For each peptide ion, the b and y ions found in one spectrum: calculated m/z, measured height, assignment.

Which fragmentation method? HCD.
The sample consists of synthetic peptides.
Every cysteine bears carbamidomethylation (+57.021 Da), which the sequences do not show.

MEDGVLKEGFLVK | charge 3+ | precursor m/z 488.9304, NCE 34
1. 147.113 = 1.000 <y1>
2. 246.181 = 0.458 <y2>
3. 261.090 = 0.234 <b2>
4. 359.265 = 0.050 <y3>
5. 467.292 = 0.052 <y8++>
6. 516.826 = 0.066 <y9++>
7. 545.337 = 0.268 <y10++>
8. 563.355 = 0.217 <y5>
9. 602.850 = 0.264 <y11++>
10. 667.372 = 0.351 <y12++>
11. 692.398 = 0.521 <y6>
12. 820.493 = 0.558 <y7>
13. 933.577 = 0.382 <y8>

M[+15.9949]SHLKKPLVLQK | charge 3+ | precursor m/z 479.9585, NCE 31
1. 147.113 = 0.379 <y1>
2. 235.075 = 0.123 <b2>
3. 275.171 = 0.164 <y2>
4. 349.234 = 1.000 <y6++>
5. 371.207 = 0.293 <b6++>
6. 372.134 = 0.233 <b3>
7. 388.255 = 0.260 <y3>
8. 413.281 = 0.108 <y7++>
9. 419.734 = 0.051 <b7++>
10. 476.276 = 0.121 <b8++>
11. 477.329 = 0.038 <y8++>
12. 485.218 = 0.230 <b4>
13. 487.324 = 0.510 <y4>
14. 525.810 = 0.175 <b9++>
15. 533.871 = 0.144 <y9++>
16. 582.352 = 0.235 <b10++>
17. 600.408 = 0.340 <y5>
18. 602.400 = 0.241 <y10++>
19. 613.313 = 0.214 <b5>
20. 645.916 = 0.113 <y11++>
21. 697.461 = 0.855 <y6>
22. 741.408 = 0.193 <b6>
23. 825.556 = 0.081 <y7>
24. 1066.735 = 0.035 <y9>

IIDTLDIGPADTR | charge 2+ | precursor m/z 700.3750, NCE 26
1. 175.119 = 0.015 <y1>
2. 227.175 = 0.277 <b2>
3. 276.167 = 0.233 <y2>
4. 342.202 = 0.166 <b3>
5. 365.198 = 0.002 <y7++>
6. 391.194 = 0.028 <y3>
7. 443.250 = 0.280 <b4>
8. 462.231 = 0.007 <y4>
9. 479.254 = 0.007 <y9++>
10. 529.777 = 0.009 <y10++>
11. 556.334 = 0.106 <b5>
12. 559.283 = 0.326 <y5>
13. 587.291 = 0.011 <y11++>
14. 616.305 = 1.000 <y6>
15. 643.833 = 0.025 <y12++>
16. 671.361 = 0.313 <b6>
17. 729.389 = 0.315 <y7>
18. 784.445 = 0.095 <b7>
19. 841.467 = 0.046 <b8>
20. 844.416 = 0.667 <y8>
21. 957.500 = 0.193 <y9>
22. 1009.556 = 0.003 <b10>
23. 1058.548 = 0.161 <y10>
24. 1124.583 = 0.007 <b11>
25. 1173.575 = 0.610 <y11>
26. 1286.659 = 0.031 <y12>

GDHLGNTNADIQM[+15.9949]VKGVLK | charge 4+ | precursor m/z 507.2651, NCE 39
1. 147.113 = 1.000 <y1>
2. 212.103 = 0.148 <b4++>
3. 260.197 = 0.356 <y2>
4. 310.115 = 0.607 <b3>
5. 348.159 = 0.062 <b7++>
6. 416.287 = 0.247 <y4>
7. 423.199 = 0.276 <b4>
8. 459.776 = 0.203 <y8++>
9. 480.220 = 0.240 <b5>
10. 516.318 = 0.269 <y9++>
11. 544.382 = 0.173 <y5>
12. 573.831 = 0.129 <y10++>
13. 594.263 = 0.338 <b6>
14. 609.350 = 0.102 <y11++>
15. 643.450 = 0.164 <y6>
16. 695.311 = 0.159 <b7>
17. 790.486 = 0.186 <y7>
18. 809.354 = 0.084 <b8>

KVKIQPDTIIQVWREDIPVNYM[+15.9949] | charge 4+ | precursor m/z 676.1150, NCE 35
1. 166.053 = 1.000 <y1>
2. 228.171 = 0.051 <b2>
3. 329.117 = 0.569 <y2>
4. 356.266 = 0.044 <b3>
5. 405.248 = 0.034 <b7++>
6. 443.159 = 0.085 <y3>
7. 455.771 = 0.052 <b8++>
8. 469.350 = 0.048 <b4>
9. 512.313 = 0.096 <b9++>
10. 542.228 = 0.004 <y4>
11. 568.856 = 0.051 <b10++>
12. 569.342 = 0.031 <b14+++>
13. 597.408 = 0.121 <b5>
14. 612.356 = 0.008 <b15+++>
15. 632.885 = 0.050 <b11++>
16. 639.281 = 0.076 <y5>
17. 650.698 = 0.119 <b16+++>
18. 682.419 = 0.024 <b12++>
19. 809.488 = 0.018 <b7>
20. 825.430 = 0.008 <y20+++>
21. 858.453 = 0.006 <y21+++>
22. 896.459 = 0.011 <y14++>
23. 910.536 = 0.028 <b8>
24. 918.031 = 0.010 <b15++>
25. 975.544 = 0.328 <b16++>
26. 1023.620 = 0.083 <b9>
27. 1032.086 = 0.335 <b17++>
28. 1130.147 = 0.041 <b19++>
29. 1136.704 = 0.016 <b10>
30. 1187.168 = 0.036 <b20++>
31. 1237.641 = 0.008 <y20++>